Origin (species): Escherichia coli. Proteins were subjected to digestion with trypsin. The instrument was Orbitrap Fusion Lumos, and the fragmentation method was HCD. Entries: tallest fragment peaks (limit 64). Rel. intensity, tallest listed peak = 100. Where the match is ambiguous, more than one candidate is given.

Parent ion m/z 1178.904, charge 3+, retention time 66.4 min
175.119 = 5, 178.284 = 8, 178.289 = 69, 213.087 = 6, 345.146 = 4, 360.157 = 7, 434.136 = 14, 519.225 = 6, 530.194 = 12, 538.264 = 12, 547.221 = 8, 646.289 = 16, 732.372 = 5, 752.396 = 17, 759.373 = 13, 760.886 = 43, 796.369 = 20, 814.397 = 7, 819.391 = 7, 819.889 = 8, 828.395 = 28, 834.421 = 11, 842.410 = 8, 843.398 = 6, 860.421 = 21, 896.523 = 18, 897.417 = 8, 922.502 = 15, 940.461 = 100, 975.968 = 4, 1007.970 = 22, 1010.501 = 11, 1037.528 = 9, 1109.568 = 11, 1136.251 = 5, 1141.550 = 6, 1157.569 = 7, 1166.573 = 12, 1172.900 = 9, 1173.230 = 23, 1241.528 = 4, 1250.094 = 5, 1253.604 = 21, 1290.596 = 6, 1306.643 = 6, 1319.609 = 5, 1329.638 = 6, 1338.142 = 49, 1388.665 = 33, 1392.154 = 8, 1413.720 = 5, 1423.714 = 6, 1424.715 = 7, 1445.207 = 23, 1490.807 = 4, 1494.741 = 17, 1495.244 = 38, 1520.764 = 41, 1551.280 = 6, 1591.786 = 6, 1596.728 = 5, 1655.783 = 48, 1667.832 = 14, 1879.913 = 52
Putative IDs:
* GDNM(ox)IVLTPSDHM(ox)LVPDFPGLSEDGITITFDR (prob. 0.99)
PTMs: oxidation on M4 and oxidation on M13
Formula: C154H240N38O53S2
Share of listed intensity explained: 80%
Cleavages seen: 16 of 31
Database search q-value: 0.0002
Source protein: RNA polymerase-associated protein RapA (rapA, P60241)
Position in protein: 734-765
Organism: Escherichia coli
Precursor neutral mass: 3533.690 Da
Order taken from the database: G1-M4, P9-V15, P16-D17, G20-L21, G25-I26, T27-I28, T29-D31
Annotation:
  175.12 y1
  213.09 int PD
  360.16 int PDF
  434.14 b4
  519.23 a5
  530.19 b5-NH3
  538.26 y4
  547.22 b5
  646.29 b6
  752.40 y6
  759.37 b7
  760.89 y14^2
  819.39 b15-H2O^2
  819.89 b15-NH3^2
  828.40 b15^2
  834.42 y15^2
  842.41 b8-H2O
  843.40 b8-NH3
  860.42 b8
  922.50 y8
  940.46 y17^2
  1007.97 b18^2
  1037.53 y9
  1141.55 b21^2
  1157.57 p-CH4SO^3
  1166.57 y10
  1172.90 p-H2O^3
  1173.23 p-NH3^3
  1253.60 y11
  1329.64 y24-NH3^2
  1338.14 y24^2
  1388.67 y25^2
  1392.15 b26^2
  1423.71 y13
  1424.72 y13 M+1
  1445.21 y26^2
  1494.74 y27^2
  1495.24 y27^2 M+1
  1520.76 y14
  1551.28 y28^2
  1591.79 b15-CH4SO
  1655.78 b15
  1667.83 y15
  1879.91 y17